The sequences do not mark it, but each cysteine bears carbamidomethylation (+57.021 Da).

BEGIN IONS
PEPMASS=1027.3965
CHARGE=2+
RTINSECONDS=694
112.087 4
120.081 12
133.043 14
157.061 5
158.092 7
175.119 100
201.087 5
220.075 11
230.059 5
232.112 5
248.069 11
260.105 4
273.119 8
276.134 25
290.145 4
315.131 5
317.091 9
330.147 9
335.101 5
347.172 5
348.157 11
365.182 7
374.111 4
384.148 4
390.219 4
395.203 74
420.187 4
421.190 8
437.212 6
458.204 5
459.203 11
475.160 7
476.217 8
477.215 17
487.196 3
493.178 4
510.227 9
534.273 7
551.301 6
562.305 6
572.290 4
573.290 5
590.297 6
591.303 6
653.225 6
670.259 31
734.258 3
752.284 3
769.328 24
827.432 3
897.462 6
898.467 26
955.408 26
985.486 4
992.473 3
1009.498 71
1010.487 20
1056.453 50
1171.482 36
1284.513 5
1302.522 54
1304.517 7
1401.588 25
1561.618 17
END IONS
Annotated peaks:
| m/z | ion |
|---|---|
| 175.119 | y1 +R |
| 395.203 | y3 +GY |
| 510.227 | y4 +D |
| 670.259 | y5 +C |
| 769.328 | y6 +V |
| 955.408 | y7 +W |
| 1056.453 | y8 +T |
| 1171.482 | y9 +D |
| 1302.522 | y10 +M |
| 1401.588 | y11 +V |
| 1561.618 | y12 +C |
| 248.069 | b2 +CS |
| 335.101 | b3 +S |
| 158.092 | y1-NH3 |
| 1284.513 | y10-H2O |
| 230.059 | b2-H2O |
| 317.091 | b3-H2O |
| 374.111 | b4-H2O |
| 475.160 | b5-H2O |
| 734.258 | b7-H2O |
| 133.043 | a1 |
| 220.075 | a2 |
| 232.112 | internal CV-CO |
| 260.105 | internal CV |
| 112.087 | imm(R-NH3) |
Putative IDs:
* CSSGTCVMDTWVCDGYR [99%]
Theoretical neutral mass: 2052.7798 Da
Error: -0.7 ppm
Bonds covered: 13 of 16
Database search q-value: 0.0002
Order taken from the database: C1-S2, G4-T5, G15-Y16

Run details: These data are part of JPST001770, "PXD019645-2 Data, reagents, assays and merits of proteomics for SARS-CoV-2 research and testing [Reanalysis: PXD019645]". Digestion protease: trypsin. What were the spectra measured on? Orbitrap Fusion Lumos.